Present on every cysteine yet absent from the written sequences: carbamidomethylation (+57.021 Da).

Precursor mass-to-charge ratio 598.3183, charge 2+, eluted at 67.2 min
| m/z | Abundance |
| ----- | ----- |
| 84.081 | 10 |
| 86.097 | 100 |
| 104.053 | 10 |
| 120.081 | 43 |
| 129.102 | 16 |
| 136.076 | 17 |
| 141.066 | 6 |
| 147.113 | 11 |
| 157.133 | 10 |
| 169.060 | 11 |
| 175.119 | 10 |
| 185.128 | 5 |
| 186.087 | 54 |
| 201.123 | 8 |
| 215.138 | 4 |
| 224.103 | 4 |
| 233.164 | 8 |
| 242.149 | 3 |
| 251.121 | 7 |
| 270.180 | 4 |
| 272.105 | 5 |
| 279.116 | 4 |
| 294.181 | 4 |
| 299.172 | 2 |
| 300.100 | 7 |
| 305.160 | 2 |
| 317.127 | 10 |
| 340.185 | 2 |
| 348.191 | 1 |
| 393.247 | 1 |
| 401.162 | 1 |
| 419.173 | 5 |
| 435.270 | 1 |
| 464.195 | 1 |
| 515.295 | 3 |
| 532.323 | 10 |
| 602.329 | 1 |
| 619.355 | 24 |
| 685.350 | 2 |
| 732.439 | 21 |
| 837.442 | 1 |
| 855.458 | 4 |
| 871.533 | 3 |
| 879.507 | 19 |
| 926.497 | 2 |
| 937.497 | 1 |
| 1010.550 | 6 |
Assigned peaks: y1 +R (175.119); y3 +LF (435.270); y4 +P (532.323); y5 +S (619.355); y6 +L (732.439); y7 +F (879.507); y8 +M (1010.550); b2 +AN (186.087); b3 +M (317.127); b4 +F (464.195); y2-NH3 (305.160); y4-NH3 (515.295); y5-NH3 (602.329); b2-NH3 (169.060); b3-NH3 (300.100); int(LS) (201.123); int(MF-CO) (251.121); int(MF) (279.116); int(FLS) (348.191); L/I immonium (86.097); M immonium (104.053); F immonium (120.081)
Possible peptides:
#1 ANMFLSPLFR - 99%
PTMs: none
Elemental formula: C56H86N14O13S
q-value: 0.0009
Precursor neutral mass: 1194.622 Da
Residues whose order the peaks leave open: A1-N2, L8-F9

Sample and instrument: The protein sample was treated with trypsin for digestion. The instrument was Q Exactive HF.